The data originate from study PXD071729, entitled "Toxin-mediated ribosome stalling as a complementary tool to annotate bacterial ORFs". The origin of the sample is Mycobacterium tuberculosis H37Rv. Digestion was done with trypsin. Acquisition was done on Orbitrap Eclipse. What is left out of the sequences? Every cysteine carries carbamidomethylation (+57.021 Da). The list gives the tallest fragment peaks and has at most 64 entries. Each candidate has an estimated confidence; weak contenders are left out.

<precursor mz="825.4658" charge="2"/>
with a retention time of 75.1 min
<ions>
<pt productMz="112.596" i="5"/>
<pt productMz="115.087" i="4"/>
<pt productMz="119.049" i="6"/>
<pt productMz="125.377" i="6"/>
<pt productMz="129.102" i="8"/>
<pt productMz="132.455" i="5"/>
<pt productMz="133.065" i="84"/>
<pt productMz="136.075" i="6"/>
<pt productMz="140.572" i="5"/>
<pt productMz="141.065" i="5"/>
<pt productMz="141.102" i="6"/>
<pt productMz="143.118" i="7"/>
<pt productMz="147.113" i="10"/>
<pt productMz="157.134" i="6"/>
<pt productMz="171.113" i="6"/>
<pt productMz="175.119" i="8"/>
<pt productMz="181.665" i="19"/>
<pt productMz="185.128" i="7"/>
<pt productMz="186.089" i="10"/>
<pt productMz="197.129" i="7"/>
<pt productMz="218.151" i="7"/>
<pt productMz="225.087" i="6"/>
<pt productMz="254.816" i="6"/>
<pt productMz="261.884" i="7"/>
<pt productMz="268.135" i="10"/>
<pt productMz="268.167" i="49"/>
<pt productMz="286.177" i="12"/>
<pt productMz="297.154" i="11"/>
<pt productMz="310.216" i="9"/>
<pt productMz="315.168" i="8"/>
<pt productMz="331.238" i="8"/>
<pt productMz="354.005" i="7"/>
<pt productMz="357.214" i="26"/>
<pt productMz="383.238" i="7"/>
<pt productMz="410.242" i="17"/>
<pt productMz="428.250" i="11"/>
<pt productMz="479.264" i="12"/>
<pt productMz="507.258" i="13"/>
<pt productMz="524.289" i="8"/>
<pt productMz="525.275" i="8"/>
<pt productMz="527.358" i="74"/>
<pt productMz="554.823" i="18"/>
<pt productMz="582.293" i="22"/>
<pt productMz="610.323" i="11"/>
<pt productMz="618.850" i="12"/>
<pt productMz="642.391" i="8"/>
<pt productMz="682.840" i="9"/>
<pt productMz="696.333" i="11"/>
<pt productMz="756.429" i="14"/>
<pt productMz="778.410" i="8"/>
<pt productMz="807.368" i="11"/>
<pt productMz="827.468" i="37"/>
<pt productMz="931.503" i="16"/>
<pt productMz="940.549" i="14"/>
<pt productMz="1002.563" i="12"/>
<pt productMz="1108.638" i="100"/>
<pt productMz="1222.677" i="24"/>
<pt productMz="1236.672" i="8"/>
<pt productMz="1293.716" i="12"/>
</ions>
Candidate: ATIAANPAIANDPVLAK
P(correct): 0.99
Modified residues: none | Calculated mass: 1648.9148 Da | Bonds covered: 12 of 16 | Protein match: Conserved protein (Rv1194c, O05296) | Stretches of unproven order: A1-I3, P7-A8, P13-V14
Labelled peaks:
1108.638 → y11
527.358 → y5
268.167 → b3-H2O
827.468 → y8
357.214 → b4
1222.677 → y12
582.293 → internal-PAIAND
554.823 → y11^2+
410.242 → b5-H2O
940.549 → y9
756.429 → y7
1293.716 → y13
286.177 → b3
428.250 → b5
186.089 → internal-AN
147.113 → y1
310.216 → internal-PVL
524.289 → b6-H2O
129.102 → y1-H2O
525.275 → b6-NH3
642.391 → y6
331.238 → y3
197.129 → internal-PV
185.128 → internal-IA
218.151 → y2
157.134 → internal-IA-CO